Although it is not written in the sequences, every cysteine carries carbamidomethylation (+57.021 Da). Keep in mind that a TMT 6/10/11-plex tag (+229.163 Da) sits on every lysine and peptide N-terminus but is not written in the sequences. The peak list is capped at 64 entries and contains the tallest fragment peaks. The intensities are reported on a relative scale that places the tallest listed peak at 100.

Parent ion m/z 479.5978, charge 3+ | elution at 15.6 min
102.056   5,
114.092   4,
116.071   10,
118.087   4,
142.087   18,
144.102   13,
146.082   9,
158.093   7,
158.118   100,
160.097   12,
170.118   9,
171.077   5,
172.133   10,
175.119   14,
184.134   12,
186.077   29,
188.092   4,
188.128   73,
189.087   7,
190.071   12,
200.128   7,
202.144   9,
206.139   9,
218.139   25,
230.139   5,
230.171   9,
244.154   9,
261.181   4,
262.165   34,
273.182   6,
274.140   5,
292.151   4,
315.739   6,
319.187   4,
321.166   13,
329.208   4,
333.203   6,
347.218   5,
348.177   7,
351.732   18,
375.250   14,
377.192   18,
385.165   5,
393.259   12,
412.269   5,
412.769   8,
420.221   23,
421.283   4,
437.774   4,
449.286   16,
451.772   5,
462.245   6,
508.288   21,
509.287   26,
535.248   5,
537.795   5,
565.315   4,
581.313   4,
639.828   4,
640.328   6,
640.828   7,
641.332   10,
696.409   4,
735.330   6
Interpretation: KDAEDGSTR (prob. 90%)
Modified residues: only the fixed ones; Formula: C53[13C]8H103N15[15N]2O22; Precursor error: +3.0 ppm; Bonds covered: 6 of 8; Taxon: Mus musculus; Precursor neutral mass: 1435.772 Da; Order not fixed by the main ion series: K1-D2, A3-E4
Labelled peaks: immonium E 102.056 | y1-NH3 158.093 | y1 175.119 | whole tag 230.171 | b2^2 351.732 | y4 420.221 | b4^2 451.772 | b5^2 509.287 | y5 535.248 | b6^2 537.795 | b7^2 581.313 | y7 735.330

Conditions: The sample material stems from Mus musculus. Cleaved with trypsin. Acquisition: HCD on Q Exactive.